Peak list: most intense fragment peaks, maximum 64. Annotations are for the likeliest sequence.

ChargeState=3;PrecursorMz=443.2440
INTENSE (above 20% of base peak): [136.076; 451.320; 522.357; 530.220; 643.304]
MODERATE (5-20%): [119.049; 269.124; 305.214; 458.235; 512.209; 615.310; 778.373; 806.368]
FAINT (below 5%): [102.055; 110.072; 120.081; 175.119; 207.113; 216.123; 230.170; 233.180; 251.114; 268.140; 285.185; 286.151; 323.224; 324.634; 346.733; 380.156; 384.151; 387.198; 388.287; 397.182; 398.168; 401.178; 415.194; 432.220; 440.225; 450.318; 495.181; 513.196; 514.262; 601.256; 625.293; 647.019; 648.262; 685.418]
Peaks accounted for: 451.32: y1 +K(+304.21), 522.36: y2 +A, 685.42: y3 +Y, 286.15: b2 +ER, 415.19: b3 +E, 530.22: b4 +D, 643.30: b5 +L, 806.37: b6 +Y, 268.14: b2-H2O, 269.12: b2-NH3, 397.18: b3-H2O, 398.17: b3-NH3, 512.21: b4-H2O, 513.20: b4-NH3, 625.29: b5-H2O, 102.06: a1, 387.20: a3, 615.31: a5, 778.37: a6, 401.18: internal RED, 514.26: internal REDL, 136.08: imm(Y), 305.21: tag ion
Leading candidate: EREDLYAK(+304.21)
Probability correct: 0.99
Modified residues: a TMTpro tag on K8 | Elemental formula: C52[13C]7H95N13[15N]2O19 | Precursor mass error: -0.2 ppm | Matched intensity: 85% | Backbone bonds with an ion: 6 of 7 | Protein's organism: Homo sapiens | Measured neutral mass: 1326.710 Da

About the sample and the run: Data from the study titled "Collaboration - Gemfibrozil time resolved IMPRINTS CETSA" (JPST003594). The sample originates from Homo sapiens. Sample details: strain: PC3; fraction: 18. The proteins were cleaved with trypsin. Note that the data were acquired on Q Exactive with HCD fragmentation.